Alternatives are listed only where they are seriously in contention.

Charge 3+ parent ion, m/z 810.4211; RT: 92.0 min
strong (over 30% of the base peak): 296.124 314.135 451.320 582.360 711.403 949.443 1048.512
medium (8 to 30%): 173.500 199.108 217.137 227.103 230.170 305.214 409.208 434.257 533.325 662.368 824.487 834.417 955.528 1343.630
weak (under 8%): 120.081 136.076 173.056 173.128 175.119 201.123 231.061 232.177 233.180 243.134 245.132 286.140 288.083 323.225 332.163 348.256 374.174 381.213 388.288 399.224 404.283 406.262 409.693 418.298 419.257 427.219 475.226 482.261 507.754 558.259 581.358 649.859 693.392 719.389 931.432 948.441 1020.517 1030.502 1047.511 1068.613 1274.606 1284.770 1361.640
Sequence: [TMTpro]-EVEGDDVPESIMLEMK[TMTpro] 99%
Mods: a TMTpro tag on the N-terminus and a TMTpro tag on K16 | Monoisotopic mass: 2428.2363 Da | Precursor mass error: +2.1 ppm | Protein match: Heterogeneous nuclear ribonucleoprotein U-like protein 2 (Hnrnpul2, A6HZV0) | Location: 589-604
What each peak is:
173.056  int(GD)
173.128  int(SI-CO)
199.108  int(PE-CO)
201.123  int(SI)
217.137  int(IM-CO)
227.103  int(PE)
231.061  int(DD)
243.134  int(LE)
245.132  int(IM)
286.140  int(VEG)
288.083  int(GDD)
296.124  int(PES-H2O)
305.214  intact tag
314.135  int(PES)
332.163  int(SIM)
374.174  int(MLE)
406.262  a1
427.219  int(PESI)
434.257  b1
451.320  y1
533.325  b2
558.259  int(PESIM)
582.360  y2
662.368  b3
693.392  y3-H2O
711.403  y3
719.389  b4
824.487  y4
834.417  b5
931.432  b6-H2O
949.443  b6
955.528  y5
1020.517  a7
1030.502  b7-H2O
1048.512  b7
1068.613  y6
1274.606  b9
1343.630  b10-H2O
1361.640  b10

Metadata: The sample under study is from Rattus norvegicus. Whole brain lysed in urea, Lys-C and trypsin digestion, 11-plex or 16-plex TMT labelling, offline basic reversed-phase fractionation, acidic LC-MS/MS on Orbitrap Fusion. Sample conditions: material: whole brain. Digest: trypsin. Note that the data were acquired on Orbitrap Fusion with HCD fragmentation.